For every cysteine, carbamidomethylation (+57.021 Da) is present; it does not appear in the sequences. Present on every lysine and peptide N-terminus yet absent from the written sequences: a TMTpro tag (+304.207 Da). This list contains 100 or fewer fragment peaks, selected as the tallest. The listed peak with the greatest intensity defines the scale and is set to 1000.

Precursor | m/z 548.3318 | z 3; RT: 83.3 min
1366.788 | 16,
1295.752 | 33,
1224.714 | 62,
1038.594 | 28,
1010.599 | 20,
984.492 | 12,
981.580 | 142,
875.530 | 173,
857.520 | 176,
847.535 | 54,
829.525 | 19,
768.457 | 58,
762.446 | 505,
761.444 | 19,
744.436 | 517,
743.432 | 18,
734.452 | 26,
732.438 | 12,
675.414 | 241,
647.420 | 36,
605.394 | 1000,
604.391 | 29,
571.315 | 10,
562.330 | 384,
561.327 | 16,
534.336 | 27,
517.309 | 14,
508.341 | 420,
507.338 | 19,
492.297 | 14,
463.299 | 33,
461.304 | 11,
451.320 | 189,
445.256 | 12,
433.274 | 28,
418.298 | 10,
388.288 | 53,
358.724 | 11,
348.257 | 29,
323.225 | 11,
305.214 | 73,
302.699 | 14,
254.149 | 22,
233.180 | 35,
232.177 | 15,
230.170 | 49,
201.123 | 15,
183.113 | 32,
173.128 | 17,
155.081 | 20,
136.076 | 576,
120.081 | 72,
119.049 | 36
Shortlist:
- WAISLYPGK - firm, 99%
Modified residues: only the fixed ones | Molecular formula: C67[13C]14H125N13[15N]4O18 | Explained intensity: 85% | Backbone bonds with an ion: 7 of 8 | Taxon: Rattus norvegicus | Precursor neutral mass: 1641.974 Da | Residues whose order the peaks leave open: W1-A2
Peak annotations:
| m/z | ion |
|---|---|
| 136.076 | immonium Y |
| 155.081 | internal-PG |
| 173.128 | internal-IS-CO |
| 183.113 | internal-IS-H2O |
| 201.123 | internal-IS |
| 305.214 | intact tag |
| 451.320 | y1 |
| 463.299 | a1 |
| 508.341 | y2 |
| 534.336 | a2 |
| 562.330 | b2 |
| 605.394 | y3 |
| 647.420 | a3 |
| 675.414 | b3 |
| 734.452 | a4 |
| 744.436 | b4-H2O |
| 762.446 | b4 |
| 768.457 | y4 |
| 847.535 | a5 |
| 857.520 | b5-H2O |
| 875.530 | b5 |
| 1010.599 | a6 |
| 1038.594 | b6 |

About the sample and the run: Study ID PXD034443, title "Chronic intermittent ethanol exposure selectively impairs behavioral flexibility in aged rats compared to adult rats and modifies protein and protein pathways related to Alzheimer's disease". The sample originates from Rattus norvegicus. Recorded for this sample: material: hippocampus; time: aged (70 weeks old at start); tmt mix: ethanol gavage and water gavage rats; fraction: 1. Digested with trypsin. Instrument for these spectra: Q Exactive HF.